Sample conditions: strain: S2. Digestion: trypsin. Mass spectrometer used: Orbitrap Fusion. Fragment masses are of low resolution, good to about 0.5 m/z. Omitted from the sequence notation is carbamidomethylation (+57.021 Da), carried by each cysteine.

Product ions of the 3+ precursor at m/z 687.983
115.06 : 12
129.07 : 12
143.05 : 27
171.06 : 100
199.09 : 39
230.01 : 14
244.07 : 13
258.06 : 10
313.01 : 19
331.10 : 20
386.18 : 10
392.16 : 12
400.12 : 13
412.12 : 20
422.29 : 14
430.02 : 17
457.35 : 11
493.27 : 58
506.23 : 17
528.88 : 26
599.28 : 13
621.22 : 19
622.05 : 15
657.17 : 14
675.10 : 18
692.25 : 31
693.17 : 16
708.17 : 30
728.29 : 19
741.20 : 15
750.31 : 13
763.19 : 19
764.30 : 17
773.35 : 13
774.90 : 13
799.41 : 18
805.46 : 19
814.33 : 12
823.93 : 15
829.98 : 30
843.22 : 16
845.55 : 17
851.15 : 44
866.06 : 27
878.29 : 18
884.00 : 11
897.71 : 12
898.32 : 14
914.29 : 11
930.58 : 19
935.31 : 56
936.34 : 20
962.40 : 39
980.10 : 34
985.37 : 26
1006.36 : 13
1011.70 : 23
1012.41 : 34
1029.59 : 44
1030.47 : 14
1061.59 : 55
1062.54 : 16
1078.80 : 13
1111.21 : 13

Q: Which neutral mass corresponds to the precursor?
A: 2060.927 Da, i.e. (m/z − 1.00728) × 3.

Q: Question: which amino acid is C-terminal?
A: K (lysine).

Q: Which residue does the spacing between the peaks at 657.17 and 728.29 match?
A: The residue mass of alanine (A) is 71.04, which matches the gap of 71.12.

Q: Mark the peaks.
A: y4 at 392.16, y5 +N at 506.23, y6 +D at 621.22, y7 +A at 692.25, y8 +A at 763.19, y9 +D at 878.29, y10 +G at 935.31, y11 +A at 1006.36, b2 +AA at 143.05, b7 at 657.17, b8 +A at 728.29, b9 +A at 799.41, b9^2 at 400.12, b11 +AD at 985.37, b11^2 at 493.27, b12^2 +A at 528.88, y1-18 at 129.07, a2 at 115.06, y7 iso1 at 693.17, y10 iso1 at 936.34

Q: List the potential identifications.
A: {"AAAEDKAAAADAAGDAADNGTSK": "almost certain"}

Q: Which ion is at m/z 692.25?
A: m/z 692.25, ion y7, the last 7 residues (ADNGTSK), charge 1+.

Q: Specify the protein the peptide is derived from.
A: Bacchus (Bacc, Q9VQF7, Drosophila melanogaster), residues 34 to 56.